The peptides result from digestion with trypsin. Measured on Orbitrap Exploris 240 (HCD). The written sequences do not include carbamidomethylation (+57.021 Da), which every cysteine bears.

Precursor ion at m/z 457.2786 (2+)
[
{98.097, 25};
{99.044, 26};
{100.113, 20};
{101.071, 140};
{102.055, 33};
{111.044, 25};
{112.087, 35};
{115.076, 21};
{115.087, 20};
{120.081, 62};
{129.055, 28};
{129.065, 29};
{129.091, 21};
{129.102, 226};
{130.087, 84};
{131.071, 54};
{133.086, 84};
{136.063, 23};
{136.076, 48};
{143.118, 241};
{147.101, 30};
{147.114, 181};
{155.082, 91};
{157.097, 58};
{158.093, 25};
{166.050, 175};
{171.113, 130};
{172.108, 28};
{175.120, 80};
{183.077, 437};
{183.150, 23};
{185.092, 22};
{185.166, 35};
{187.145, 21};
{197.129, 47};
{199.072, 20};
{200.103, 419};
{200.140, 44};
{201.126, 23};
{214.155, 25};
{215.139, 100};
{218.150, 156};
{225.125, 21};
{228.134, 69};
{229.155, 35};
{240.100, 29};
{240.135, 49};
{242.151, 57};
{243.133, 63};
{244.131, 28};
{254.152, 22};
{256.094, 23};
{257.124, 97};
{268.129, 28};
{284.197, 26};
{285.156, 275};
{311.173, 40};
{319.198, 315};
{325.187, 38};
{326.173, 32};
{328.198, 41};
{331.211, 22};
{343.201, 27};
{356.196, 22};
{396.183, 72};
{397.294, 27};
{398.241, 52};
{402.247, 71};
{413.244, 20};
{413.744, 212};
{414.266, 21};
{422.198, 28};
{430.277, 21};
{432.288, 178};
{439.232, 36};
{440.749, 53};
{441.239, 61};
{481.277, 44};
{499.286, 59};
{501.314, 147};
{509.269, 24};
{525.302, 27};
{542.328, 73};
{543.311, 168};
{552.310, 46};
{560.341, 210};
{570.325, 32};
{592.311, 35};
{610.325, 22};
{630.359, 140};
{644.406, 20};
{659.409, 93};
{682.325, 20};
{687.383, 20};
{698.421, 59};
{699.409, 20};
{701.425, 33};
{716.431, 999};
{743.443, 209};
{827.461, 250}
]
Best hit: AVLEVAGVR
Probability: 90%
Formula: C40H72N12O12
Mass error: +3.7 ppm
Bonds covered: 6 of 8
Precursor neutral mass: 912.543 Da
Stretches of unproven order: A1-V2, G7-V8
Interpreted peaks:
| m/z | ion |
|---|---|
| 143.118 | a2 |
| 743.443 | y7 |
| 501.314 | y5 |
| 630.359 | y6 |
| 171.113 | b2 |
| 175.120 | y1 |
| 402.247 | y4 |
| 112.087 | R-NH3 immonium |
| 102.055 | E immonium |
| 284.197 | b3 |
| 158.093 | y1-NH3 |
| 331.211 | y3 |
| 413.244 | b4 |
Apparently also in the isolation window: AQGVQLTAK, 2+, precursor 458.27. Ions: y1 147.114, b2 200.103, y2 218.150, b3 257.124, y3 319.198, b4 356.196, y5 560.341, y6 659.409, y7 716.431